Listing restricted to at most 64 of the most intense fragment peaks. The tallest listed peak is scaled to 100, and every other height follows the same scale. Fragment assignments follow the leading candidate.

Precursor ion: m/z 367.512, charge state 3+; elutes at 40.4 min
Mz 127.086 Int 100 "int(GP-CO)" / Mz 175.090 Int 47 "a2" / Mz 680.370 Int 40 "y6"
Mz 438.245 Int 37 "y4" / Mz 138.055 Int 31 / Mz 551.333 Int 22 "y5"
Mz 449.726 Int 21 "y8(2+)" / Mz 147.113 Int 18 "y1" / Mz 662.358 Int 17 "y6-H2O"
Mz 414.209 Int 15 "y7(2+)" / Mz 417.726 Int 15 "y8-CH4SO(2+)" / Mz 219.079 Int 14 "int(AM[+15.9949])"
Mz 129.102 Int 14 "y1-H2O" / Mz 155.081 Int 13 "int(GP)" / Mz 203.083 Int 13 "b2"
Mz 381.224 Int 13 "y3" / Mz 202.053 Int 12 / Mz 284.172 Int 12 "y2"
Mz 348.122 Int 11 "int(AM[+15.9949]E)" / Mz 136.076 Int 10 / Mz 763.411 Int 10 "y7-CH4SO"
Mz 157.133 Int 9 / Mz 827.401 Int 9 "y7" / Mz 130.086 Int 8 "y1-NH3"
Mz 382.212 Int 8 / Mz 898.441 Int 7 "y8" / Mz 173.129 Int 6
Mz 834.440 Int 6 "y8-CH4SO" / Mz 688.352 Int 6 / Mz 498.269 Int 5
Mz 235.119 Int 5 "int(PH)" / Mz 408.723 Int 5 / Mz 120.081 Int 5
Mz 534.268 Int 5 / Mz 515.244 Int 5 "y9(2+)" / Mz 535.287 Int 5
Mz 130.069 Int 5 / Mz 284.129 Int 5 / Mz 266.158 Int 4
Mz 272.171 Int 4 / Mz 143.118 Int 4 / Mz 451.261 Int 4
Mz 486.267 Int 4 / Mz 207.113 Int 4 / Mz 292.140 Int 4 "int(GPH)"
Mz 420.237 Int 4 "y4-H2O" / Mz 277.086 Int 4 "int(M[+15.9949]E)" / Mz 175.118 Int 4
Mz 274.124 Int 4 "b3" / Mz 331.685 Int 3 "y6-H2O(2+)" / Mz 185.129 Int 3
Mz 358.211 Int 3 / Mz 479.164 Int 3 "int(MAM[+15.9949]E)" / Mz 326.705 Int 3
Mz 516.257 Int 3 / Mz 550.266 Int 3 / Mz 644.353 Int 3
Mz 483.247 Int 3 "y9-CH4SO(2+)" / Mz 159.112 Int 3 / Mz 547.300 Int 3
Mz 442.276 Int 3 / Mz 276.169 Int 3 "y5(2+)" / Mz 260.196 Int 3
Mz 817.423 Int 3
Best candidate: AMAM[+15.9949]ELGPHK
Chance of being right: 99%
Chemical formula: C46H77N13O14S2
Share of listed intensity explained: 73%
Protein: Carbonyl reductase [NADPH] 2 (Cbr2, P08074)
Protein positions: 162-171
Organism: Mus musculus

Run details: The sample originates from Mus musculus. enzyme=trypsin. Acquired on Orbitrap Exploris 480 with HCD.